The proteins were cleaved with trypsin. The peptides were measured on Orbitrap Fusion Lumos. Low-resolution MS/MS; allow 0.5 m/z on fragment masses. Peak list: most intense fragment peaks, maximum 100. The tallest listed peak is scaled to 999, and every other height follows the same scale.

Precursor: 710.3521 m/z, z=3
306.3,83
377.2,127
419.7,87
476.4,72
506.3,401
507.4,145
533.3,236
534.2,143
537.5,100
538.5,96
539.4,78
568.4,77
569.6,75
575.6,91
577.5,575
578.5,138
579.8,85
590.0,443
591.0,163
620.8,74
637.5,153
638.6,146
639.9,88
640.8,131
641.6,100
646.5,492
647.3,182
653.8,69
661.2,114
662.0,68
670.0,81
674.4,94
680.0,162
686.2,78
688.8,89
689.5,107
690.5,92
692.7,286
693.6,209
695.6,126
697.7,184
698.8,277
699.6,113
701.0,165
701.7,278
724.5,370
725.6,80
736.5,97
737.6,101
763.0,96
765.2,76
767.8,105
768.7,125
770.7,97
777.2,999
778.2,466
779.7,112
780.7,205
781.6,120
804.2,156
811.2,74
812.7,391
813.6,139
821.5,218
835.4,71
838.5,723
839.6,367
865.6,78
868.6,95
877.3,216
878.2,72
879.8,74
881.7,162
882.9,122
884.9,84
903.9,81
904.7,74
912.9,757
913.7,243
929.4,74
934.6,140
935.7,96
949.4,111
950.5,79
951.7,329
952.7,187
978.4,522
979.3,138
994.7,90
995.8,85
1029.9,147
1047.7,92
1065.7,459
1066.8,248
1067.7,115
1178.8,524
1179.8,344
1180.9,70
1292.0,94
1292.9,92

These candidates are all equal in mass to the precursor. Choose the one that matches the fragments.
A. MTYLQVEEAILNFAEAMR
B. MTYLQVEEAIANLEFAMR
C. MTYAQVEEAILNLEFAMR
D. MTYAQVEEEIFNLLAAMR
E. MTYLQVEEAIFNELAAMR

A

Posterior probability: 99%
Fragment annotation: 306.3 = y2 +MR; 506.3 = y4 +EA; 577.5 = y5 +A; 724.5 = y6 +F; 838.5 = y7 +N; 951.7 = y8 +L; 476.4 = y8++; 568.4 = y10++ +AI; 697.7 = y12++ +EE; 811.2 = y14++ +QV; 949.4 = y16++ +YL; 637.5 = b5; 736.5 = b6 +V; 865.6 = b7 +E; 994.7 = b8 +E; 1065.7 = b9 +A; 1178.8 = b10 +I; 590.0 = b10++; 1292.0 = b11 +L; 646.5 = b11++; 777.2 = b13++ +NF; 812.7 = b14++ +A; 877.3 = b15++ +E; 912.9 = b16++ +A; 978.4 = b17++ +M; 934.6 = y8-NH3; 533.3 = y9++ or b9++; 1047.7 = b9-H2O or y9-NH3; 507.4 = y4 M+1; 578.5 = y5 M+1; 725.6 = y6 M+1; 839.6 = y7 M+1; 935.7 = y8-NH3 M+1; 952.7 = y8 M+1; 1066.8 = b9 M+1; 1179.8 = b10 M+1; 1292.9 = b11 M+1